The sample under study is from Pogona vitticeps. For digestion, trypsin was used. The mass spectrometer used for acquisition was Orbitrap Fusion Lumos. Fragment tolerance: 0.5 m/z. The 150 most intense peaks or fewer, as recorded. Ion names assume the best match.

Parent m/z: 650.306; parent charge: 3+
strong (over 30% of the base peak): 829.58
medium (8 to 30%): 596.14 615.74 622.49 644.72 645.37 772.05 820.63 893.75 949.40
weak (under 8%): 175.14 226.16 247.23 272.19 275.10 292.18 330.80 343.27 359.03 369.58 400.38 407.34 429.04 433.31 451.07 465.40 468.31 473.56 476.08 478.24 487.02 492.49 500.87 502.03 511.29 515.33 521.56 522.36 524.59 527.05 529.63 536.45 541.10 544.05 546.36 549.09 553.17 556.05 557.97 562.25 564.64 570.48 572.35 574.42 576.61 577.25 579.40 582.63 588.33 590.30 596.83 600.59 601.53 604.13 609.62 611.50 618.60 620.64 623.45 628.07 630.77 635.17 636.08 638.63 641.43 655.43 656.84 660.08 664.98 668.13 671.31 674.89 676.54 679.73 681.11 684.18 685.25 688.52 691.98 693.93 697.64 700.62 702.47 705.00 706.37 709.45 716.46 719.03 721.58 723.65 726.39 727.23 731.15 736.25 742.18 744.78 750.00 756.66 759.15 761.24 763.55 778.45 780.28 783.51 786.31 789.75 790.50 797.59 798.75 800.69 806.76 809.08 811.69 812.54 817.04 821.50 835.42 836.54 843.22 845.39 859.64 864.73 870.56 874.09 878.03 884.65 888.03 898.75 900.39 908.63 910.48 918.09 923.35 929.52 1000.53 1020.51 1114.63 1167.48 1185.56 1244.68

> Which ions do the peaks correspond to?
433.31 is y4; 546.36 is y5; 706.37 is y6; 835.42 is y7; 949.40 is y8; 1020.51 is y9; 772.05 is y14^2+; 829.58 is y15^2+; 893.75 is y16^2+; 596.14 is y16^3+; 292.18 is b2; 407.34 is b3; 929.52 is b8; 465.40 is b8^2+; 1000.53 is b9; 557.97 is b10^2+; 622.49 is b11^2+; 702.47 is b12^2+; 888.03 is b16^2+; 820.63 is y15-H2O^2+; 644.72 is precursor-H2O^3+; 836.54 is y7 M+1

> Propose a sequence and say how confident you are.
YKDAARSHANEC(+57.02)LGSNR (confidence 0.99)

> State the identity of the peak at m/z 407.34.
m/z 407.34 is due to b3, that is, the first 3 residues (YKD), charge 1+.

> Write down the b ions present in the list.
b2, b3, b8, b9, b10, b11, b12 and b16.